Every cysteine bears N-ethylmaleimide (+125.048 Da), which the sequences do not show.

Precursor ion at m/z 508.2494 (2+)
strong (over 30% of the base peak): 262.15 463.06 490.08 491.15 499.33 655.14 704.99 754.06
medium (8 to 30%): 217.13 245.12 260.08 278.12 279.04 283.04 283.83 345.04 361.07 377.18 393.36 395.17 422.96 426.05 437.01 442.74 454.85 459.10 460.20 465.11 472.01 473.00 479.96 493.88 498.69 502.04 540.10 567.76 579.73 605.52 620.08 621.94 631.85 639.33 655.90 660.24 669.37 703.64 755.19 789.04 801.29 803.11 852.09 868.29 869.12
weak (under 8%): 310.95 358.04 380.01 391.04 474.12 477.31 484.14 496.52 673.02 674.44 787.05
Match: FNVDYVMK (99%)
Calculated monoisotopic mass: 1014.4845 Da
Error: -0.2 ppm
Share of listed intensity explained: 35%
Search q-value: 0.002
Order not fixed by the main ion series: M7-K8
Fragment assignments: y2-18 at 260.08, b2 at 262.15, y2 at 278.12, b3 at 361.07, y3 at 377.18, b4-17 at 459.10, prec-18(2+) at 499.33, y4 at 540.10, b5 at 639.33, y5 at 655.14, y6 at 754.06, y6+i at 755.19, y7 at 868.29

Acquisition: Digestion was done with trypsin. Recorded with CID fragmentation (instrument: Orbitrap Fusion Lumos). The fragment scans are low resolution (about ±0.5 m/z).